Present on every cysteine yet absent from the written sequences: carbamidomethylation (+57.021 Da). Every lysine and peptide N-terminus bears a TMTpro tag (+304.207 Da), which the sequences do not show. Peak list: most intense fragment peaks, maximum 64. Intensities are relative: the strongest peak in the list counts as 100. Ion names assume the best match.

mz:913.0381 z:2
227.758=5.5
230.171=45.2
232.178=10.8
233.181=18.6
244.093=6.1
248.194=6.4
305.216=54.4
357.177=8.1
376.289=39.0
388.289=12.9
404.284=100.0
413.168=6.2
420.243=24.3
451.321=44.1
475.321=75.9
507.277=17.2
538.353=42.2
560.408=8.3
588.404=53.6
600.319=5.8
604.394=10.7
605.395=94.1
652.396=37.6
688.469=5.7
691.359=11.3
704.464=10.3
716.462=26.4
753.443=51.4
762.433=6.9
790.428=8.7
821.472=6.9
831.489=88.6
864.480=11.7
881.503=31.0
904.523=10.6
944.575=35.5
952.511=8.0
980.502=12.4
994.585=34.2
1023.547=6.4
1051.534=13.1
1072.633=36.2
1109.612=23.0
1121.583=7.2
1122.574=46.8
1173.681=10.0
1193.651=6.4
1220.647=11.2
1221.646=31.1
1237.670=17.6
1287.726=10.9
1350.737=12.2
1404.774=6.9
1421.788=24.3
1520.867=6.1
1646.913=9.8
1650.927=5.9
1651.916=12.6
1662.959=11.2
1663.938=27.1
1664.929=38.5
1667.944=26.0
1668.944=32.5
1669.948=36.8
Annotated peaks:
451.32 → y1
538.35 → y2
652.40 → y3
753.44 → y4
881.50 → y5
994.59 → y6
1109.61 → y7
1237.67 → y8
1421.79 → y10
404.28 → b1
475.32 → b2
588.40 → b3
716.46 → b4
831.49 → b5
944.58 → b6
1072.63 → b7
1173.68 → b8
1287.73 → b9
864.48 → y5-NH3
1220.65 → y8-NH3
1404.77 → y10-NH3
376.29 → a1
560.41 → a3
688.47 → a4
904.52 → precursor-NH3++
244.09 → internal-QD
357.18 → internal-LQD
305.22 → cleaved tag
ID: VALQDLQTNSK
Confidence in the match: 0.99
Also possible: n/a
Mods: only the fixed ones
Formula: C67[13C]14H139N17[15N]4O25
Monoisotopic mass: 1824.0602 Da
Error: +0.8 ppm
Backbone bonds with an ion: 10 of 10
Protein: TAF6-like RNA polymerase II p300/CBP-associated factor-associated factor 65 kDa subunit 6L (TAF6L, Q9Y6J9)
Residues: 178-188
Taxon: Homo sapiens
Observed mass: 1824.062 Da

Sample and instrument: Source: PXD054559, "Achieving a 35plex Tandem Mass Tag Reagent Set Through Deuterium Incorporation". Taxonomy: Homo sapiens. Sample conditions: material: cells. Proteolysis was carried out with trypsin. Peptides were fragmented with HCD.